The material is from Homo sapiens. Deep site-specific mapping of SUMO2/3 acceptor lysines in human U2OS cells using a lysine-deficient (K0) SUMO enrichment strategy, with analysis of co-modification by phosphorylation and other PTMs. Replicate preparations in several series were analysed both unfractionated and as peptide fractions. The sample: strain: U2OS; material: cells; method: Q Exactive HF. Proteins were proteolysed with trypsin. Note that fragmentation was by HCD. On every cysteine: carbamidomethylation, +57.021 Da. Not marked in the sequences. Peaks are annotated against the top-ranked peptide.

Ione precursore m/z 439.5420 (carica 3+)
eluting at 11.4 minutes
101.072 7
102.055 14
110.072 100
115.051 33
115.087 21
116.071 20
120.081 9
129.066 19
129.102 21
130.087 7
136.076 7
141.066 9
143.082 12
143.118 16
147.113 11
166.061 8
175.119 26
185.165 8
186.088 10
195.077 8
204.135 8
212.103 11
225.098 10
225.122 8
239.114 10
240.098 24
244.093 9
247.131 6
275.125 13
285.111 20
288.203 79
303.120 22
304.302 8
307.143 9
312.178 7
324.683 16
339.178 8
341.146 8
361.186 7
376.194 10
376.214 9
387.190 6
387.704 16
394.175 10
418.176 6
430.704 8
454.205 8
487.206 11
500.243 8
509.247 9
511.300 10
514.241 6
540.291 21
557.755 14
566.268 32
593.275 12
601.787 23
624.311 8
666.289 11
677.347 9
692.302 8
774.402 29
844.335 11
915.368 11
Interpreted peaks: y1 175.119; y2 288.203; y4 540.291; y5 677.347; y5++ 339.178; y6 774.402; y6++ 387.704; y8++ 509.247; y9++ 566.268; y10++ 601.787; b1 115.051; b2 186.088; y8-H2O++ 500.243; y9-NH3++ 557.755; y10-NH3++ 593.275; int. NP 212.103; int. NE 244.093; int. HH-CO 247.131; int. HH 275.125; int. ENP 341.146; int. PHHD 487.206; imm E 102.055; imm H 110.072
What it could be:
- [Carbamyl]-AANENPHHDIR (prob. 0.99)
Modified residues: carbamylation on the N-terminus | Mass error: +1.8 ppm | Organism: Homo sapiens | Order not shown by the fragments: E4-N5, H8-D9